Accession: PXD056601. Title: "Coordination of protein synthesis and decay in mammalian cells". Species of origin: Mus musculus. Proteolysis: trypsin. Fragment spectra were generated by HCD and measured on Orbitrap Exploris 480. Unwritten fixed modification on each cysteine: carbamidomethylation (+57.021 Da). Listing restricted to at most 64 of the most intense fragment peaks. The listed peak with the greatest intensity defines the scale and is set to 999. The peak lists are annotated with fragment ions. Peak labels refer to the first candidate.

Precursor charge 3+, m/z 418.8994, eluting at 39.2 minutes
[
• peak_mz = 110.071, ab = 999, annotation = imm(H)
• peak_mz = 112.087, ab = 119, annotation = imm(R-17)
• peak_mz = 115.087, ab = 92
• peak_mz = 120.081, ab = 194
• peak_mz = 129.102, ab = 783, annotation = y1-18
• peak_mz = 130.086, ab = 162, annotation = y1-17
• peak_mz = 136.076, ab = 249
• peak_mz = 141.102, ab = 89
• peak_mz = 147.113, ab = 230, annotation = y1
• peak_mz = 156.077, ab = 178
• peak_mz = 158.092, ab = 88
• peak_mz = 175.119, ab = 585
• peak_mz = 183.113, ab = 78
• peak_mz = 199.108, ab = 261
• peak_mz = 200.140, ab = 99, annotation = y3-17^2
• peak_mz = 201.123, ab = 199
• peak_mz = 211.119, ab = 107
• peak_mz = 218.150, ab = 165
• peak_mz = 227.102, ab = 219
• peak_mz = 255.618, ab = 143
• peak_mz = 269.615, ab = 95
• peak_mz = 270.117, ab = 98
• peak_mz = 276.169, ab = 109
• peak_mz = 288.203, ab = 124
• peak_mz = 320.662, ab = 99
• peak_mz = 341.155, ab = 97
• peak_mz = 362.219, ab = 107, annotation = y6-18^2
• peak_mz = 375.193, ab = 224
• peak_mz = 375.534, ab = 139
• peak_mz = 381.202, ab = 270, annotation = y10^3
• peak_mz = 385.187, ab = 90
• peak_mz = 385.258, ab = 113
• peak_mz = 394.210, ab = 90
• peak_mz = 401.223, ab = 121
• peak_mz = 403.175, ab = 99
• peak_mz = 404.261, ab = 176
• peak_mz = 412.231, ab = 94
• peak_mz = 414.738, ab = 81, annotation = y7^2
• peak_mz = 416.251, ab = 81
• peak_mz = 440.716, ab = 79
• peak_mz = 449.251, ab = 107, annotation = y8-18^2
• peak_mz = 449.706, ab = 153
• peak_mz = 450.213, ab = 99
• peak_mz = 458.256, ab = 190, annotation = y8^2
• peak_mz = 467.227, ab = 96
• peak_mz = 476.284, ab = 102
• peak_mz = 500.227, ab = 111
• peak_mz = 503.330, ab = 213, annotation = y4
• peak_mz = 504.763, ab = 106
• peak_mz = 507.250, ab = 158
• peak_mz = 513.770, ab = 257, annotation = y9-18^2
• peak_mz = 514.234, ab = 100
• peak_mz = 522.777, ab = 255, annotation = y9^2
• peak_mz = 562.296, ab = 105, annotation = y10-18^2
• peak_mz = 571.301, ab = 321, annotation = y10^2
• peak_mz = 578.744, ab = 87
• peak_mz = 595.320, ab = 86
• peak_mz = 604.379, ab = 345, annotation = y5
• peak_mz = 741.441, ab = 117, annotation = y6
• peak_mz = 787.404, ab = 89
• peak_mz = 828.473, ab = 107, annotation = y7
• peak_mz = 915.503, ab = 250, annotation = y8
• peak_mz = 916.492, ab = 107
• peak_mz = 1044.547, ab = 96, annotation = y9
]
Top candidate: LPESSHTSLRK
How sure: almost certain
Alternative assignments: none
Molecular formula: C53H91N17O18
Matched intensity: 47%
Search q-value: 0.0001
From protein: Tubulin-specific chaperone D (Tbcd, Q8BYA0)
Stretches of unproven order: S8-R10